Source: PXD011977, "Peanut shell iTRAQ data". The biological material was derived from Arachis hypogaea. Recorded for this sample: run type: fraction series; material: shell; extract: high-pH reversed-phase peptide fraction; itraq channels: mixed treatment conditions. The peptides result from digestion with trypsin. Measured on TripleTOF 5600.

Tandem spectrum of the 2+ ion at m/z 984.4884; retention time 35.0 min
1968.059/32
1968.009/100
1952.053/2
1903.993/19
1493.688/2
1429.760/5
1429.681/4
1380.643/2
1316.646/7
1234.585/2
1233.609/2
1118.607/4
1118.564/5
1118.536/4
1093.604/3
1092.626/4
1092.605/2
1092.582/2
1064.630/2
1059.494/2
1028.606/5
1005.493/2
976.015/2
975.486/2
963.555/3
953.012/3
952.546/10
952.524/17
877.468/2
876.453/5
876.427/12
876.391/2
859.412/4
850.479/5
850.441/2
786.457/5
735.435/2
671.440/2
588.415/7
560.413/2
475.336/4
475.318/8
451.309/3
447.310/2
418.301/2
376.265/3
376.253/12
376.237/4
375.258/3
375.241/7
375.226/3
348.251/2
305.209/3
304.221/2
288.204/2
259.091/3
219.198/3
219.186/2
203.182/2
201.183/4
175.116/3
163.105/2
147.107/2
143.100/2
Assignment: [+304.2054]-AVLM[+15.9949]DLEPGTMDSIR
Certainty: possible
Other possibilities: [+304.2054]-AVLM[+15.9949]DLEPGTMDSLR - possible
The sequence fits with Ile and with Leu.
Neutral mass: 1966.962 Da
Peak assignments for the leading candidate: {"y(1)": 175.116, "y(2)": 288.204, "y(3)": 375.241, "y(8)": 876.427, "y(10)": 1118.564, "y(13)": 1493.688, "b(1)": 376.253, "b(2)": 475.318, "b(4)": 735.435, "b(5)": 850.479, "b(6)": 963.555, "b(7)": 1092.582, "y(8)-NH3": 859.412, "b(4)-CH4SO": 671.440, "a(1)": 348.251, "a(3)": 560.413, "prec-H2O++": 975.486, "prec": 1968.009}